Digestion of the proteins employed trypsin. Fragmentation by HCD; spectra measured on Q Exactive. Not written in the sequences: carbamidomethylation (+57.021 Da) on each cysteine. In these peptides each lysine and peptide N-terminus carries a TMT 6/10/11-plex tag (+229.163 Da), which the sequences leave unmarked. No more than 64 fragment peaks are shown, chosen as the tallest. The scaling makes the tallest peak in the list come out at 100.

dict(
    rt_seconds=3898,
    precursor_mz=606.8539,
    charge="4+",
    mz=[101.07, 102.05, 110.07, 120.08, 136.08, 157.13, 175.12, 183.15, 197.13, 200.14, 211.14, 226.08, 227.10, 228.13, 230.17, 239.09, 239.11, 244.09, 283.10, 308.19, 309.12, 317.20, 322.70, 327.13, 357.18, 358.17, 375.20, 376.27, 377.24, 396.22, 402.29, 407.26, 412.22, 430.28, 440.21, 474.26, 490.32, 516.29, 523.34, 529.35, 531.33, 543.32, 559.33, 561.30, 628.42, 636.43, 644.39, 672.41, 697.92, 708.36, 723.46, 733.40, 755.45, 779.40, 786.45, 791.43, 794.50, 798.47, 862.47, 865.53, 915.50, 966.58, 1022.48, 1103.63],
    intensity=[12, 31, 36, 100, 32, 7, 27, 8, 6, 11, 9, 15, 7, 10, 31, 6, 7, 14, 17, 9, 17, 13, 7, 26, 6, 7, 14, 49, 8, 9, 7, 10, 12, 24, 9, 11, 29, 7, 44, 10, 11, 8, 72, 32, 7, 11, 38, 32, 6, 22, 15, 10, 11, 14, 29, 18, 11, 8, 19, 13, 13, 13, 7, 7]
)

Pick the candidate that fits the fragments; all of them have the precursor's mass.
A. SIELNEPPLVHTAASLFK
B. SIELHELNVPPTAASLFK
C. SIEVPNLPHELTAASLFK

Candidate A. The number of matched b and y ions is 15 for A, 11 for B and 11 for C.

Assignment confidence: secure, 99%
Fragment ions: y1 = 376.27 | y2 = 523.34 | y3 = 636.43 | y4 = 723.46 | y5 = 794.50 | y6 = 865.53 | y7 = 966.58 | y8 = 1103.63 | y12^2 = 755.45 | b1 = 317.20 | b2 = 430.28 | b3 = 559.33 | b4 = 672.41 | b5 = 786.45 | b6 = 915.50 | y8-H2O^2 = 543.32 | y11-H2O^2 = 697.92 | a2 = 402.29 | a3 = 531.33 | internal-PL-CO = 183.15 | internal-LN-CO = 200.14 | internal-PL = 211.14 | internal-NE-H2O = 226.08 | internal-EP = 227.10 | internal-LN = 228.13 | internal-HT = 239.11 | internal-NE = 244.09 | internal-PPL = 308.19 | internal-ELN = 357.18 | internal-PPLV = 407.26 | E immonium = 102.05 | H immonium = 110.07 | F immonium = 120.08 | whole tag = 230.17